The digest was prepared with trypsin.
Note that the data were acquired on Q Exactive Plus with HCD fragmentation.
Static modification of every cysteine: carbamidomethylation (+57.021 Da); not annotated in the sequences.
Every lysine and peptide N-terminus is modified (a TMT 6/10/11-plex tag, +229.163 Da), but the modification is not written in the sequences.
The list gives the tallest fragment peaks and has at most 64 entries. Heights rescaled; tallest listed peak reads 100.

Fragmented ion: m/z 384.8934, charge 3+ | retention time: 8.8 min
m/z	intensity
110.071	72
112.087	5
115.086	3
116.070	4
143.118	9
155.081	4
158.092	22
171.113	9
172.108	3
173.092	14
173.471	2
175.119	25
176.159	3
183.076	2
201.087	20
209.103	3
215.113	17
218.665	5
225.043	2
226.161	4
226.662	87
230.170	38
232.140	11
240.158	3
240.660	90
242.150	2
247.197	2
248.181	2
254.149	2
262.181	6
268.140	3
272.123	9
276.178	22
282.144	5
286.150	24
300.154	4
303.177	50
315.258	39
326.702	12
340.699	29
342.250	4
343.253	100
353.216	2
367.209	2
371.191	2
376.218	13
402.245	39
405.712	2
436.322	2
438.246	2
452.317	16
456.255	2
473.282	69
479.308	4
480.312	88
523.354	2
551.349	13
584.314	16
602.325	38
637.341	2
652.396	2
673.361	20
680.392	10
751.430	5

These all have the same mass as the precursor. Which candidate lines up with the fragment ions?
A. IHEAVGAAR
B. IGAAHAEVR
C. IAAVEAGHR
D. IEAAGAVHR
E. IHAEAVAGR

Which one? E, IHAEAVAGR. Count of matched b and y ions: 9 for A, 3 for B, 3 for C, 3 for D and 17 for E.

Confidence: 99%
Identified fragments: 110.071 imm. H, 112.087 imm. R-NH3, 143.118 internal-AV-CO, 158.092 y1-NH3, 171.113 internal-AV, 173.092 internal-AE-CO, 175.119 y1, 183.076 internal-AE-H2O, 201.087 internal-AE, 209.103 internal-HA, 215.113 y2-NH3, 230.170 whole tag, 232.140 y2, 240.660 b2(2+), 242.150 internal-AVA, 272.123 internal-AEA, 276.178 b3(2+), 282.144 internal-EAV-H2O, 286.150 y3-NH3, 300.154 internal-EAV, 303.177 y3, 315.258 a1, 340.699 b4(2+), 343.253 b1, 367.209 b5-H2O(2+), 371.191 internal-AEAV, 376.218 b5(2+), 402.245 y4, 405.712 y8(2+), 452.317 a2, 456.255 y5-NH3, 473.282 y5, 480.312 b2, 523.354 a3, 551.349 b3, 584.314 y6-H2O, 602.325 y6, 652.396 a4, 673.361 y7, 680.392 b4, 751.430 b5